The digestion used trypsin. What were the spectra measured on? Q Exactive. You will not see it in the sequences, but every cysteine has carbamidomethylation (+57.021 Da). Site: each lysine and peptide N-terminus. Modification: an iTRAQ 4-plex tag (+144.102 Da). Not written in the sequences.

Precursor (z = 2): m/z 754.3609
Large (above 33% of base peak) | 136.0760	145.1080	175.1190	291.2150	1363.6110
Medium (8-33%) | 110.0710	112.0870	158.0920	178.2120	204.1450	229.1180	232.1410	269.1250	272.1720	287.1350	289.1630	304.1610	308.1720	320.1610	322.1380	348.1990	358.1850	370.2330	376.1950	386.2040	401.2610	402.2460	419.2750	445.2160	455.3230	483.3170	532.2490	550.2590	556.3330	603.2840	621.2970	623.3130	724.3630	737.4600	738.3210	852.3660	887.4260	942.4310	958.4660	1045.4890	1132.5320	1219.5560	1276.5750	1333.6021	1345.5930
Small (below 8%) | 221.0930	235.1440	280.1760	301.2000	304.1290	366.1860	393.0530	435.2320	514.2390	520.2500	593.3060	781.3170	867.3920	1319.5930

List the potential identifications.
SGSSSAYTGYVER
Confidence: 99%
Next best: none found

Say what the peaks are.
y1 = 175.1190 | tag ion = 145.1080 | Y immonium = 136.0760 | y12 = 1276.5750 | b1 = 232.1410 | y5 = 623.3130 | b6 = 621.2970 | y6 = 724.3630 | internal-SAY = 322.1380 | y1-NH3 = 158.0920 | y9 = 1045.4890 | b5-H2O = 532.2490 | y2-NH3 = 287.1350 | b6-H2O = 603.2840 | b5 = 550.2590 | y8 = 958.4660 | y10 = 1132.5320 | b9 = 942.4310 | y7 = 887.4260 | a3 = 348.1990 | b3 = 376.1950 | b3-H2O = 358.1850 | a1 = 204.1450 | y11 = 1219.5560 | b4-H2O = 445.2160 | internal-GYV = 320.1610 | y2 = 304.1610 | R-NH3 immonium = 112.0870 | internal-VE = 229.1180 | b12 = 1333.6021 | y3-NH3 = 386.2040 | b2 = 289.1630 | internal-SAY-H2O = 304.1290 | y9-H2O(2+) = 514.2390 | b8-H2O = 867.3920 | internal-GY = 221.0930

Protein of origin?
Microsomal triglyceride transfer protein large subunit (Mttp, O08601), residues 610 to 622.

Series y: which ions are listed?
y1, y2, y5, y6, y7, y8, y9, y10, y11 and y12.